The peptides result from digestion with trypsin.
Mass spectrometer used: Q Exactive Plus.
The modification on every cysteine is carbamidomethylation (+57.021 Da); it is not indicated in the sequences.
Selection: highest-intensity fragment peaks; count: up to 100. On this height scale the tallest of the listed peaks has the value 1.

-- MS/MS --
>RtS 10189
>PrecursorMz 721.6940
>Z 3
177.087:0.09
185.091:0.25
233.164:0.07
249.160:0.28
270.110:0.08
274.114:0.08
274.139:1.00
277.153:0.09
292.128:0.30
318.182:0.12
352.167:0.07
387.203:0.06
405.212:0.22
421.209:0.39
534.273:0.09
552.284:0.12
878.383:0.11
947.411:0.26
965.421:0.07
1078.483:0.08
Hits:
- IYQGTEADSIFSGFLIFPSA: 90%
Molecular formula: C102H147N21O31
Calculated monoisotopic mass: 2162.0572 Da
Matched intensity: 85%
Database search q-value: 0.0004
Measured neutral mass: 2162.060 Da
Peak annotations:
* 177.087 = y2
* 185.091 = int PS
* 249.160 = a2
* 274.139 = y3
* 277.153 = b2
* 292.128 = int YQ
* 318.182 = int GFL
* 387.203 = b3-H2O
* 405.212 = b3
* 421.209 = y4
* 878.383 = b8
* 947.411 = b9-H2O
* 965.421 = b9